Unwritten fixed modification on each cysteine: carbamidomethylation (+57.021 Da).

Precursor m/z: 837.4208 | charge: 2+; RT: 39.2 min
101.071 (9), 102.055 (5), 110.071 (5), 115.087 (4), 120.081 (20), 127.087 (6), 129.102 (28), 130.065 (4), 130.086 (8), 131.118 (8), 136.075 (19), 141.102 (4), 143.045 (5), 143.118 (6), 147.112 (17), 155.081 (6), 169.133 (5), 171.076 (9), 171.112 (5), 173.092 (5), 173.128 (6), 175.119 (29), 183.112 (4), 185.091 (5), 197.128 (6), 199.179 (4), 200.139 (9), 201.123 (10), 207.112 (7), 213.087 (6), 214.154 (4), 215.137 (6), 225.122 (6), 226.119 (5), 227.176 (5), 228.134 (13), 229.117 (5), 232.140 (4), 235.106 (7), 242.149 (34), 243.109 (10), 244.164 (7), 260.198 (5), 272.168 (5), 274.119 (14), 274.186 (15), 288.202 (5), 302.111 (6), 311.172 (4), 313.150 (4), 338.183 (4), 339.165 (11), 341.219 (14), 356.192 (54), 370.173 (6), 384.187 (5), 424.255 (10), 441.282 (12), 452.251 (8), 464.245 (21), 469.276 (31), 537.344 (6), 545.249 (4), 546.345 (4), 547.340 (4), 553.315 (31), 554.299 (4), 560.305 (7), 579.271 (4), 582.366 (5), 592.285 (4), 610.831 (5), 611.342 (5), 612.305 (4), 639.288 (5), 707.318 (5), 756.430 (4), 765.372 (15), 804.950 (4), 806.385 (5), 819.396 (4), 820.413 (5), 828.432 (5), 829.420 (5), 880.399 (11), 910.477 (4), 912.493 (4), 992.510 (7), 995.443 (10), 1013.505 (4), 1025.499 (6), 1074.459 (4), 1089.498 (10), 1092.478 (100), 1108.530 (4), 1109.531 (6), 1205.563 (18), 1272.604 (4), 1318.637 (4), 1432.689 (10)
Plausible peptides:
- IQNLLPDDSVDSTTR, 99%
Mods: none
Molecular formula: C69H116N20O28
Theoretical neutral mass: 1672.8268 Da
Explained intensity: 48%
Observed mass: 1672.827 Da
Explained peaks: 101.071 imm(Q), 175.119 y1, 185.091 internal-PD-CO, 199.179 internal-LL-CO, 200.139 internal-NL-CO, 213.087 internal-PD, 214.154 a2, 225.122 b2-NH3, 227.176 internal-LL, 228.134 internal-NL, 242.149 b2, 243.109 internal-QN, 338.183 b3-H2O, 339.165 b3-NH3, 341.219 internal-NLL, 356.192 b3, 441.282 a4, 452.251 b4-NH3, 464.245 y4, 469.276 b4, 579.271 y5, 765.372 y7, 880.399 y8, 1074.459 y10-H2O, 1092.478 y10, 1205.563 y11, 1318.637 y12, 1432.689 y13

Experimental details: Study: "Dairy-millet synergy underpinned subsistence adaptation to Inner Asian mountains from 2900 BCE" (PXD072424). The sample is from Homo sapiens. Experimental condition: material: dental calculus; extract: EDTA demineralization, FASP tryptic digest. Protease used: trypsin. Acquisition was done on Q Exactive HF.